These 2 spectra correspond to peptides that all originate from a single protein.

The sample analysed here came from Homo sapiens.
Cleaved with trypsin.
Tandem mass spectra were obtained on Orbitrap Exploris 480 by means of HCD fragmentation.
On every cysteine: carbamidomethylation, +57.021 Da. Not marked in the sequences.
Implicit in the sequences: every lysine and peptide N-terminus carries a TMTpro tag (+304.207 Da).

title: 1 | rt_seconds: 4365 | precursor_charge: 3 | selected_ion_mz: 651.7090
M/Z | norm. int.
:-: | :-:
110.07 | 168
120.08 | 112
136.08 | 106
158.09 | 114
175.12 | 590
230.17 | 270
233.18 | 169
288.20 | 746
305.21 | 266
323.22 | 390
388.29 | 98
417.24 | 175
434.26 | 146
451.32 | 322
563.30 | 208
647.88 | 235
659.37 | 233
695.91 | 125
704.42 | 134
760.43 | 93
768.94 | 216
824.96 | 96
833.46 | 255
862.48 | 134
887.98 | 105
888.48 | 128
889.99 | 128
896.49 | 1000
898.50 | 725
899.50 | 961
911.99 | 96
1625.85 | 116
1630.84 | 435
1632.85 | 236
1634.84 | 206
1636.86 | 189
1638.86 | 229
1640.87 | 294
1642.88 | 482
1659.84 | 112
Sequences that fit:
  EEIGKELEELR (almost certain, 99%)
Peak assignments:
| m/z | ion |
|---|---|
| 288.20 | y2 |
| 175.12 | y1 |
| 305.21 | cleaved tag |
| 833.46 | b9(2+) |
| 647.88 | b6(2+) |
| 659.37 | y5 |
| 768.94 | b8(2+) |
| 563.30 | b2 |
| 417.24 | y3 |
| 434.26 | b1 |
| 704.42 | b7(2+) |
| 695.91 | y9(2+) |
| 158.09 | y1-17 |
| 824.96 | b9-17(2+) |
| 760.43 | y10(2+) |

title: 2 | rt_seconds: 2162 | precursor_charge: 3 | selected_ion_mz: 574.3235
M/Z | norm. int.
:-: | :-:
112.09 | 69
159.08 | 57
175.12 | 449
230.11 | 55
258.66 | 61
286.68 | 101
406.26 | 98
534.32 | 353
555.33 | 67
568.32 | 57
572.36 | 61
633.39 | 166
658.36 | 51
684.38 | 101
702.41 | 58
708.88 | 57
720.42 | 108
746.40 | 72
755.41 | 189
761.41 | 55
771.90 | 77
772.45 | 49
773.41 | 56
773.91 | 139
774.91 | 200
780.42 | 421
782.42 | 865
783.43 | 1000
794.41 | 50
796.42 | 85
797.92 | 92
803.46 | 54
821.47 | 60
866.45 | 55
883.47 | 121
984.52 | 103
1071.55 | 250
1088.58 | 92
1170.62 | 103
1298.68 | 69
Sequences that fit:
  TQVSTQAEQLRR (almost certain, 99%)
Peak assignments:
| m/z | ion |
|---|---|
| 175.12 | y1 |
| 534.32 | b2 |
| 1071.55 | y9-17 |
| 755.41 | y6-17 |
| 633.39 | b3 |
| 883.47 | y7-17 |
| 720.42 | b4 |
| 1170.62 | y10-17 |
| 984.52 | y8-17 |
| 286.68 | y4(2+) |
| 684.38 | y5-17 |
| 406.26 | b1 |
| 1088.58 | y9 |
| 112.09 | imm(R-17) |
| 1298.68 | y11-17 |
| 555.33 | y4-17 |
| 572.36 | y4 |
| 821.47 | b5 |
| 702.41 | b4-18 |
| 568.32 | precursor-18(3+) |
| 230.11 | TQ internal |
| 803.46 | b5-18 |
| 658.36 | y11(2+) |

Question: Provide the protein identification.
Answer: Apolipoprotein A-IV (APOA4, P06727).

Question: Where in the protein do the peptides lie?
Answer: EEIGKELEELR (100-110), TQVSTQAEQLRR (144-155).

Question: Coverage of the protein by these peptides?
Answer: Residue count: 23 covered of 396 total (6%).